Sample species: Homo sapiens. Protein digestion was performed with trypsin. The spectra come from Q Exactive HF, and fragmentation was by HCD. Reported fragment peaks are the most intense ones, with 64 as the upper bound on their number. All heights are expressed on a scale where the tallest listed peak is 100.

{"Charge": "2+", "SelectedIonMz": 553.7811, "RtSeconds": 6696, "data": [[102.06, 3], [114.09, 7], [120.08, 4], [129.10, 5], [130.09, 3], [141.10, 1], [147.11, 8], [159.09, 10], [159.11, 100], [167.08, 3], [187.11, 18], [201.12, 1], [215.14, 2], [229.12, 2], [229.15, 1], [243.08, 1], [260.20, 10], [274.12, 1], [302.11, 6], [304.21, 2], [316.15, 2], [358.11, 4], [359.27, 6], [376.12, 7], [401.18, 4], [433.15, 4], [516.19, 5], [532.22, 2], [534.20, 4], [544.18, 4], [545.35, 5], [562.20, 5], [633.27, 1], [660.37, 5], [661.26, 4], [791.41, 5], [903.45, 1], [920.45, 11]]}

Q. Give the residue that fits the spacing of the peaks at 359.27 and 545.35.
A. The residue matching the gap of 186.08 is tryptophan (W), residue mass 186.08.

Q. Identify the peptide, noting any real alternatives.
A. SVEMDWVLK [confident, 99%]

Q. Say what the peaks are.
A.
* 147.11 = y(1)
* 260.20 = y(2)
* 359.27 = y(3)
* 545.35 = y(4)
* 660.37 = y(5)
* 791.41 = y(6)
* 920.45 = y(7)
* 187.11 = b(2)
* 316.15 = b(3)
* 129.10 = y(1)-H2O
* 130.09 = y(1)-NH3
* 159.11 = a(2)
* 201.12 = internal VE-CO
* 229.12 = internal VE
* 274.12 = internal DW-CO
* 302.11 = internal DW
* 358.11 = internal EMD-H2O
* 376.12 = internal EMD
* 401.18 = internal DWV
* 433.15 = internal MDW
* 532.22 = internal MDWV
* 562.20 = internal EMDW
* 102.06 = immonium E
* 159.09 = immonium W

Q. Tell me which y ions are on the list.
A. y1, y2, y3, y4, y5, y6 and y7.

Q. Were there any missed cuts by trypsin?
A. Zero missed sites.

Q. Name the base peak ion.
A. The ion a(2) accounts for m/z 159.11: the first 2 residues (SV), charge 1+, minus CO.

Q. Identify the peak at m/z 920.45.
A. The peak at m/z 920.45 is y(7): the last 7 residues (EMDWVLK), charge 1+.